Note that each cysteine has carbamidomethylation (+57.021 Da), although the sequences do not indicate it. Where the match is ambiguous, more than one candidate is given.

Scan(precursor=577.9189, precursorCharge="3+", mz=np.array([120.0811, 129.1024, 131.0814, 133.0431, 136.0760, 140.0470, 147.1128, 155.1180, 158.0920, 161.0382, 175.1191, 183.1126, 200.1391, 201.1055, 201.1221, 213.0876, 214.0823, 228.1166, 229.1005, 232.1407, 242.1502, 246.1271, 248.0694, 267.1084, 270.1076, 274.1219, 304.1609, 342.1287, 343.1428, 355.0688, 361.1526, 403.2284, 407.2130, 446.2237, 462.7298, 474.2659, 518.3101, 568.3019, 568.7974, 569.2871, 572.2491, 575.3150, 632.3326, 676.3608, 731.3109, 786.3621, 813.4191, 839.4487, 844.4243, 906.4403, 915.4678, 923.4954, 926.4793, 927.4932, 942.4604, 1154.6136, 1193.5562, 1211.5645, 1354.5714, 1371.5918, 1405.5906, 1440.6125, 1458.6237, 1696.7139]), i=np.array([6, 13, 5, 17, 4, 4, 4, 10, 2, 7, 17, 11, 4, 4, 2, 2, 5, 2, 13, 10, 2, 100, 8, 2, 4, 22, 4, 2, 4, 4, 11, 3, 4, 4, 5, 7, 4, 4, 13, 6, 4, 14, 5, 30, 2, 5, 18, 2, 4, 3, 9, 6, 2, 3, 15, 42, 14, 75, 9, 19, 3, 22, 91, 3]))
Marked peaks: y1 +R 175.1191, y2 +E 304.1609, y3 +V 403.2284, y4 +A 474.2659, y5 +T 575.3150, y6 +T 676.3608, y7 +H 813.4191, y7^2 407.2130, y8 +E 942.4604, y11 +GPD 1211.5645, y12 +C 1371.5918, y13 +S 1458.6237, y14^2 +L 786.3621, b2 +CL 274.1219, b3 +S 361.1526, y1-NH3 158.0920, y8-H2O^2 462.7298, y11-H2O 1193.5562, y12-NH3 1354.5714, y13-H2O 1440.6125, b3-H2O 343.1428, a1 133.0431, a2 246.1271, int LS-H2O 183.1126, int LS 201.1221, int PD 213.0876, int SC 248.0694, int EH 267.1084, int GPD 270.1076, int PDE 342.1287
Sequence: CLSCGPDEHTTAVER
How sure: near certain, 99%
Runners-up: none close
Mods: only the fixed ones | Precursor mass error: -0.2 ppm | Explained intensity: 71% | Backbone bonds with an ion: 12 of 14 | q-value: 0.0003 | Protein match: Alanyl-transfer RNA synthetases family profile domain-containing protein (NEMVEDRAFT_v1g158880, A7RHY7) | Residues: 256-270 | Species: Nematostella vectensis | Measured neutral mass: 1730.735 Da | Order not fixed by the main ion series: G5-D7

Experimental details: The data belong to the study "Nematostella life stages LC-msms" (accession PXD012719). The sample comes from Nematostella vectensis. Cleaved with trypsin. Instrument = Q Exactive. Multiply charged fragments may be listed at their singly charged m/z, since the data were charge-deconvoluted.